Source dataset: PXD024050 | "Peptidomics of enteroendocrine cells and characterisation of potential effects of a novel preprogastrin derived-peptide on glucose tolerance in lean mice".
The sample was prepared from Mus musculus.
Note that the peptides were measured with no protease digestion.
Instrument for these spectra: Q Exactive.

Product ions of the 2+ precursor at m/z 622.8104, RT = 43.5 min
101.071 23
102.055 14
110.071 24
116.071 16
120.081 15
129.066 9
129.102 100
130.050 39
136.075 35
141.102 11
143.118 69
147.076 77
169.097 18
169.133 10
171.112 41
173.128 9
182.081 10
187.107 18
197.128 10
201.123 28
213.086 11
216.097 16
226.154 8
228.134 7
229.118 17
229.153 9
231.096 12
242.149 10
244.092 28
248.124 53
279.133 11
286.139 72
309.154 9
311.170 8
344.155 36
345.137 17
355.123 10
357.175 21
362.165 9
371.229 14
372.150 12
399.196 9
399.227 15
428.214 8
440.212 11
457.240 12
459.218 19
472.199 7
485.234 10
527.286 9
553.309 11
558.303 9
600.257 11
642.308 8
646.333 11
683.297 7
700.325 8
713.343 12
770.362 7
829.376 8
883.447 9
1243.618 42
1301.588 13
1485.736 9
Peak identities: 147.08 = y1 +Q, 248.12 = y2 +T, 362.17 = y3 +N, 171.11 = b2 +AV, 286.14 = b3 +D, 399.23 = b4 +L, 527.29 = b5 +Q, 642.31 = b6 +D, 770.36 = b7 +Q, 883.45 = b8 +I, 129.07 = y1-H2O, 130.05 = y1-NH3, 231.10 = y2-NH3, 344.16 = y3-H2O, 345.14 = y3-NH3, 457.24 = y4-H2O, 700.33 = y6-H2O, 143.12 = a2, 371.23 = a4, 201.12 = int DL-CO, 216.10 = int NT, 228.13 = int IN, 229.12 = int DL, 242.15 = int LQ, 244.09 = int QD, 357.18 = int DLQ, 372.15 = int QDQ, 472.20 = int DLQD, 485.23 = int LQDQ, 101.07 = immonium Q
Call: AVDLQDQINTQ
ID confidence: 0.99
Lower-ranked matches: none found
Modified residues: none; Formula: C51H85N15O21; Theoretical neutral mass: 1243.6044 Da; Matched intensity: 57%; Bonds covered: 9 of 10; Organism: Mus musculus